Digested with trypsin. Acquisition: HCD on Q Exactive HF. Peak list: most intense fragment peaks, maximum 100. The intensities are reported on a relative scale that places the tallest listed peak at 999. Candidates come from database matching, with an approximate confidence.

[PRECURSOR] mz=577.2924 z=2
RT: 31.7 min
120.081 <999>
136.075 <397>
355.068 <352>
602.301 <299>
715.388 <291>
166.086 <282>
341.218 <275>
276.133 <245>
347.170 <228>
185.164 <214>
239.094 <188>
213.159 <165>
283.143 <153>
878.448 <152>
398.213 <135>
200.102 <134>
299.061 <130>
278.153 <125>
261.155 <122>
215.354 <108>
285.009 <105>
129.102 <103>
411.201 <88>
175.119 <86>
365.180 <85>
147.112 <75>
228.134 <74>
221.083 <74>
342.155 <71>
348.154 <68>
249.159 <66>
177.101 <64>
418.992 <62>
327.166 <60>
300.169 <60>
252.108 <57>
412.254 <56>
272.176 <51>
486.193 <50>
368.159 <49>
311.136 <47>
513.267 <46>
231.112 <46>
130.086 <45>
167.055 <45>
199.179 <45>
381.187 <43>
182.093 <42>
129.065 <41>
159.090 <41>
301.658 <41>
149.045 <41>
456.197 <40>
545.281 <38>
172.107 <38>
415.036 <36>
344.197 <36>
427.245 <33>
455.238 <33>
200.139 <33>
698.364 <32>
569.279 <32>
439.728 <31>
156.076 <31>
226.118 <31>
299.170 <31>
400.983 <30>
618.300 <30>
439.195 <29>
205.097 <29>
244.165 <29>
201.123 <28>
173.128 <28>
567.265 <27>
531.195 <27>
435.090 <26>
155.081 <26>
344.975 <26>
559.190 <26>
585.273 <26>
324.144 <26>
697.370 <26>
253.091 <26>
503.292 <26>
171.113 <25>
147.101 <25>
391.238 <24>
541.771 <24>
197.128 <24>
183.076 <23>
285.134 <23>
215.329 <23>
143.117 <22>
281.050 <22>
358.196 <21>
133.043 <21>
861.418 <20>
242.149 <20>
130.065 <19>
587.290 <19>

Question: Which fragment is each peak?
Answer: 147.112 -> y1; 261.155 -> y2; 398.213 -> y3; 545.281 -> y4; 602.301 -> y5; 301.658 -> y5^2+; 715.388 -> y6; 358.196 -> y6^2+; 878.448 -> y7; 439.728 -> y7^2+; 513.267 -> y8^2+; 541.771 -> y9^2+; 129.065 -> b2; 276.133 -> b3; 439.195 -> b4; 129.102 -> y1-H2O; 130.086 -> y1-NH3; 381.187 -> y3-NH3; 585.273 -> y5-NH3; 698.364 -> y6-NH3; 861.418 -> y7-NH3; 411.201 -> a4; 342.155 -> internal GFH; 368.159 -> internal GFY; 455.238 -> internal LGFH; 456.197 -> internal GFHN; 120.081 -> immonium F; 136.075 -> immonium Y

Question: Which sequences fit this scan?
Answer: AGFYLGFHNK
Certainty: 99%
Lower-ranked matches: none found